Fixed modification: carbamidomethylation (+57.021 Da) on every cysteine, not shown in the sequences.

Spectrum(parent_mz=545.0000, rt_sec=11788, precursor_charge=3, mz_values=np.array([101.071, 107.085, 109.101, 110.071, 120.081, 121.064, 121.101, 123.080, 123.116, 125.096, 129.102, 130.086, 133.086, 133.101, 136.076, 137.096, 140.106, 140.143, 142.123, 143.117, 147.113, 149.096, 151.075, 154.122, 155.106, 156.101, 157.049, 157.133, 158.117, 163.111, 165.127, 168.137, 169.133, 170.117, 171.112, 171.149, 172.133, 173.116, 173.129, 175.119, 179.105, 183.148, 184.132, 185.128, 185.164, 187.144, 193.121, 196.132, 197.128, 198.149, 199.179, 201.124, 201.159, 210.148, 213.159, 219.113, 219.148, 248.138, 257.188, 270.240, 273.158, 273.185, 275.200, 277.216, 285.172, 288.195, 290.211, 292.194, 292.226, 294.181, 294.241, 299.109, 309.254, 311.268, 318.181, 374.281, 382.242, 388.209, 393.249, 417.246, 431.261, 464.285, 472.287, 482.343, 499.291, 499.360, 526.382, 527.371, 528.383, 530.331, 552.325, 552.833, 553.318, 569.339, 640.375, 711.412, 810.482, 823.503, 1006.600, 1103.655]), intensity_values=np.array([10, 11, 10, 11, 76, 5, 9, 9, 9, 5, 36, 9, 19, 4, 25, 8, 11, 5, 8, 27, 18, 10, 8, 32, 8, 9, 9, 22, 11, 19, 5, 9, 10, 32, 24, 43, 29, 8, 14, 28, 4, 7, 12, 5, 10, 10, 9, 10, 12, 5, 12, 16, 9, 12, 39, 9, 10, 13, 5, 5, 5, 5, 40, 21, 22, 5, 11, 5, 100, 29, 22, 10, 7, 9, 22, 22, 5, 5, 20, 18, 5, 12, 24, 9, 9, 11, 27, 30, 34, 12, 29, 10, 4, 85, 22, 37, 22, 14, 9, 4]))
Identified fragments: y(5) (569.339); imm(F) (120.081); y(7) (711.412); internal-PPV (294.181); y(11)++ (552.325); y(1) (175.119); a(2) (143.117); y(4) (472.287); b(2) (171.112); b(3) (318.181); y(6) (640.375); y(8) (810.482); y(5)++ (285.172); internal-PPVV (393.249); b(4) (417.246); b(8) (823.503); internal-PPVVA (464.285); b(5) (530.331); y(10) (1006.600); internal-AFVI (431.261); y(11) (1103.655)
Top candidate: VAFVIPPVVAAPPSLR (confident)
Modifications: none
Elemental formula: C79H129N19O18
Calculated mass: 1631.9763 Da
Mass error: +1.1 ppm
Explained intensity: 33%
Cleavages seen: 11 of 15
Source protein: E1A-binding protein p400 (EP400, Q96L91)
Residues: 1831-1846
Organism: Homo sapiens
Measured neutral mass: 1631.978 Da
Residues the ladder does not order: V1-A2, P7-V8, P13-L15

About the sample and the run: The biological source of the sample is Homo sapiens. The sample: material: peripheral blood mononuclear cells; treatment: untreated control; extract: nuclear proteins; method: Q Exactive LC-MS/MS. Proteins were digested with trypsin. Precursors were fragmented using HCD.